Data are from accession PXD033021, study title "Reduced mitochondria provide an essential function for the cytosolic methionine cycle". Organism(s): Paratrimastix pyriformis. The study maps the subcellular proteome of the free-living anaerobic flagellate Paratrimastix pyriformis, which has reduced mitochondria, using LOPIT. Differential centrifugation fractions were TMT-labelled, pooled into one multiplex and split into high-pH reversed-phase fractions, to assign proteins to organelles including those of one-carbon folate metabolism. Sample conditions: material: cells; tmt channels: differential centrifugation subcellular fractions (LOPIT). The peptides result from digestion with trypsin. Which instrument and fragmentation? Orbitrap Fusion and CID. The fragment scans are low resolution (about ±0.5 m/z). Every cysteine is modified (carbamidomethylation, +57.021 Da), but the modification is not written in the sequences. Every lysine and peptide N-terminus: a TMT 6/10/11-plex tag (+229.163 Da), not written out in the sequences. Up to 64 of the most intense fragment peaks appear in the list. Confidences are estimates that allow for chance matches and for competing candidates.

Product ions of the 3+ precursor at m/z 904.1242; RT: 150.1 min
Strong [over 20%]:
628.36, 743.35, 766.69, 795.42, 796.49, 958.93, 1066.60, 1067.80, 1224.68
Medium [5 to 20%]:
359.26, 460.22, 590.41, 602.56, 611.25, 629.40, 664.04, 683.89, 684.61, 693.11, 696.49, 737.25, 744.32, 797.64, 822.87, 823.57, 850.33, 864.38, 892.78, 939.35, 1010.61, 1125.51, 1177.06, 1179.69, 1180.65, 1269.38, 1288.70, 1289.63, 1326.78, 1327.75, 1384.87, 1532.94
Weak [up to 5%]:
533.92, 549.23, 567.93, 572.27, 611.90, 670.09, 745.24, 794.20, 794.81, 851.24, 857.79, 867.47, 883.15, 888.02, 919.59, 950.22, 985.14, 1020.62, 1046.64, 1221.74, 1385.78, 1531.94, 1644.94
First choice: YGVFVPQNSYFLCYDPATIAR
Probability: 99%
Elemental formula: C124[13C]4H185N28[15N]O34S
Monoisotopic mass: 2709.3464 Da
Mass error: +1.6 ppm
Bonds covered: 10 of 20
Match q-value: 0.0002
Neutral mass: 2709.351 Da
Order taken from the database: Y1-F4, P6-Q7, N8-S9, C13-Y14, P16-T18, I19-R21
Peaks accounted for: b5 (795.42), y6 (628.36), y16^2 (958.93), b5+i (796.49), y9 (1066.60), y7 (743.35), b11^2 (766.69), y9+i (1067.80), b10-H2O^2 (683.89), y10 (1179.69), y6+i (629.40), b12^2 (822.87), y7+i (744.32), b4 (696.49), b10^2 (693.11), y11 (1326.78), y10+i (1180.65), y11+i (1327.75), y10^2 (590.41), b10 (1384.87), y11^2 (664.04), y3 (359.26), b10+i (1385.78), y9^2 (533.92), b7 (1020.62), b9 (1221.74), b11 (1531.94), b12 (1644.94)